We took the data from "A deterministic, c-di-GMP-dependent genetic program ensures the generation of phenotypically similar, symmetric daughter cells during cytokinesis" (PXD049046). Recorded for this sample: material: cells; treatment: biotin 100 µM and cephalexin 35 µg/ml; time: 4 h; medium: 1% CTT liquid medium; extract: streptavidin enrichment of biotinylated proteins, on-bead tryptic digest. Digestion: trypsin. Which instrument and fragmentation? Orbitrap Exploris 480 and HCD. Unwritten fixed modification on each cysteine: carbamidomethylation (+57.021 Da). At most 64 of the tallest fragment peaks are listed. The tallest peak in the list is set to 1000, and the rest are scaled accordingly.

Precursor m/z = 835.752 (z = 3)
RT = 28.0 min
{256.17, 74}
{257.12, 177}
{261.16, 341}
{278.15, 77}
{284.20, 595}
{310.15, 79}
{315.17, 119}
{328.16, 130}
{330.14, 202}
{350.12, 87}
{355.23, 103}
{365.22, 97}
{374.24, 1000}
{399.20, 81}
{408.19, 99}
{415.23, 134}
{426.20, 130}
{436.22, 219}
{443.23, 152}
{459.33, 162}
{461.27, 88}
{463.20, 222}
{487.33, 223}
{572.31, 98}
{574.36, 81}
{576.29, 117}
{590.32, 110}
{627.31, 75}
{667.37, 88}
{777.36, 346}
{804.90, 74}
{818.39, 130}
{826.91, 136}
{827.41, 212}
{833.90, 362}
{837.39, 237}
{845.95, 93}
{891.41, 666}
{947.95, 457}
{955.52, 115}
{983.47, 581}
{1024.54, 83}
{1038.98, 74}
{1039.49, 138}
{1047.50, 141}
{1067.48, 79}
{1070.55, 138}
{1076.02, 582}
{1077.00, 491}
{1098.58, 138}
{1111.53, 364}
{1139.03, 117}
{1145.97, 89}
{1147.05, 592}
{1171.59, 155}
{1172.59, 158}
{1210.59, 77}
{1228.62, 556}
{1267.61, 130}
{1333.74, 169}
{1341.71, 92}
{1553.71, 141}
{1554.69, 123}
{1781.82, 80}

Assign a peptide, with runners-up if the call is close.
VLAAGQAIDIGNDFNEGRLDSAMK
Estimated confidence: 99%
Not ruled out: n/a

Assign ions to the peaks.
256.17: internal LAA, 257.12: internal AGQ, 278.15: y2, 284.20: b3, 328.16: internal AAGQ, 355.23: b4, 436.22: y4, 777.36: y14 2+, 833.90: y15 2+, 891.41: y16 2+, 947.95: y17 2+, 983.47: y18 2+, 1038.98: y19-NH3 2+, 1047.50: y19 2+, 1076.02: y20 2+, 1111.53: y21 2+, 1147.05: y22 2+, 1267.61: y11, 1553.71: y14, 1781.82: y16